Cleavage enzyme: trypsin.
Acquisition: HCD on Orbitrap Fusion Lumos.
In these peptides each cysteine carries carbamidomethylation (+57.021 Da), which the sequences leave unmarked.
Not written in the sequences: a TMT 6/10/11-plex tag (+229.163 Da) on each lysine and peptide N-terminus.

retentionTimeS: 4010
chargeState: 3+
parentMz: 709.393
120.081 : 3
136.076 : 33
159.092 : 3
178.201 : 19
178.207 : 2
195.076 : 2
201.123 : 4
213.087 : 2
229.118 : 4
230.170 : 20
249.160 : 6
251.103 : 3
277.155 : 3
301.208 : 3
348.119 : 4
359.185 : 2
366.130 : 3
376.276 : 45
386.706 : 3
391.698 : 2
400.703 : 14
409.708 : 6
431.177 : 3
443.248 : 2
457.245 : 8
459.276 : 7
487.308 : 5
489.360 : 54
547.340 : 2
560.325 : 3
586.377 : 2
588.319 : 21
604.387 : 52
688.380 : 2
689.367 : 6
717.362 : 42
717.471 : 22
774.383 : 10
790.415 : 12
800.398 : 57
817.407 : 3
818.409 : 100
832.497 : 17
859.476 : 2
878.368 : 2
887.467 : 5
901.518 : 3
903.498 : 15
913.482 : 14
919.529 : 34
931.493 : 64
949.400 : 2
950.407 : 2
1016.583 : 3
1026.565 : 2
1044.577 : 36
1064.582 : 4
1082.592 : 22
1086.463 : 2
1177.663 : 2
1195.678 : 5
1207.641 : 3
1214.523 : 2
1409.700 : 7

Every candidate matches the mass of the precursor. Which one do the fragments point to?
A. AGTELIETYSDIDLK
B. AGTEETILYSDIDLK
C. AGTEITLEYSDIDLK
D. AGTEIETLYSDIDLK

Chosen: B (AGTEETILYSDIDLK).

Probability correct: 99%
Fragment annotation:
ion	m/z
y1	376.276
y2	489.360
y3	604.387
y4	717.471
y5	832.497
y6	919.529
y7	1082.592
y8	1195.678
y14++	913.482
b1	301.208
b3	459.276
b4	588.319
b5	717.362
b6	818.409
b7	931.493
b8	1044.577
b9	1207.641
b11	1409.700
y3-H2O	586.377
y6-H2O	901.518
y7-H2O	1064.582
y8-H2O	1177.663
b6-H2O	800.398
b8-H2O	1026.565
a4	560.325
a5	689.367
a6	790.415
a7	903.498
a8	1016.583
internal-DI-CO	201.123
internal-DI	229.118
internal-LY-CO	249.160
internal-YS	251.103
internal-LY	277.155
internal-YSD-H2O	348.119
internal-YSD	366.130
internal-SDID	431.177
imm Y	136.076
intact tag	230.170